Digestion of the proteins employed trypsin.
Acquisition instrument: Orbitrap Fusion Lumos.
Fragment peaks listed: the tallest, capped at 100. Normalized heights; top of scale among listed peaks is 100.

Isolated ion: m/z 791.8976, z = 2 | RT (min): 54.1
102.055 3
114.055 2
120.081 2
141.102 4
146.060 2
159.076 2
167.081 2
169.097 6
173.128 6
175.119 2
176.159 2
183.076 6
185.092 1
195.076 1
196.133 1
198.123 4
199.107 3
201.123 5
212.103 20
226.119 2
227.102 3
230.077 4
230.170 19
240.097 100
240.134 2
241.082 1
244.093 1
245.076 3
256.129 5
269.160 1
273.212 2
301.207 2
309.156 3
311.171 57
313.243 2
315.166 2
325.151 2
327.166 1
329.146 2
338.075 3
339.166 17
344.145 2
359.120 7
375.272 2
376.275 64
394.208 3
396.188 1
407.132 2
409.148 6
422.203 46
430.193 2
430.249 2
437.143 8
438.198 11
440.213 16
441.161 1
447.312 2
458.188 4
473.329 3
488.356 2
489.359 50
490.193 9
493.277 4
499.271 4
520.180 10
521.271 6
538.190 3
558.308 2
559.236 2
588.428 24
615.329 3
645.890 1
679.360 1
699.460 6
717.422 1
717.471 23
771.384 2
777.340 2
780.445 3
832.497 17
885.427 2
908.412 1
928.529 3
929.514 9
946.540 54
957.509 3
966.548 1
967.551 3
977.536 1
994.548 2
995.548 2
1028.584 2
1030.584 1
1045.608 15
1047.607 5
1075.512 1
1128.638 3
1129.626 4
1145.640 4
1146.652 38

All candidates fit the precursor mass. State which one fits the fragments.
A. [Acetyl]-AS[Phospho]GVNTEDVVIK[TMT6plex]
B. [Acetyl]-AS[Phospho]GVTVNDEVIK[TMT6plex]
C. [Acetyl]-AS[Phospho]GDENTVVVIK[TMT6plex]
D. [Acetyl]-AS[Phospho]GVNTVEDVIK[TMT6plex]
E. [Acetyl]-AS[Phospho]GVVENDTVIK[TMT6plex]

Answer: B
b and y ions that find a matching peak: 7 for A, 12 for B, 5 for C, 8 for D and 8 for E.

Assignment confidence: high, 99%
Fragment ions: 376.28 = y1 +K[TMT6plex], 489.36 = y2 +I, 588.43 = y3 +V, 717.47 = y4 +E, 832.50 = y5 +D, 946.54 = y6 +N, 1045.61 = y7 +V, 1146.65 = y8 +T, 114.06 = b1 +[Acetyl]-A, 338.08 = b3 +S[Phospho]G, 437.14 = b4 +V, 538.19 = b5 +T, 699.46 = y4-H2O, 928.53 = y6-H2O, 929.51 = y6-NH3, 1028.58 = y7-NH3, 1128.64 = y8-H2O, 1129.63 = y8-NH3, 183.08 = b2-H3PO4, 240.10 = b3-H3PO4, 339.17 = b4-H3PO4, 440.21 = b5-H3PO4, 520.18 = b5-H2O, 409.15 = a4, 173.13 = int. VT-CO, 201.12 = int. VT, 230.08 = int. ND, 245.08 = int. DE, 315.17 = int. TVN, 329.15 = int. VND, 344.15 = int. DEV, 359.12 = int. NDE, 430.19 = int. TVND, 458.19 = int. VNDE, 102.06 = immonium E, 230.17 = tag ion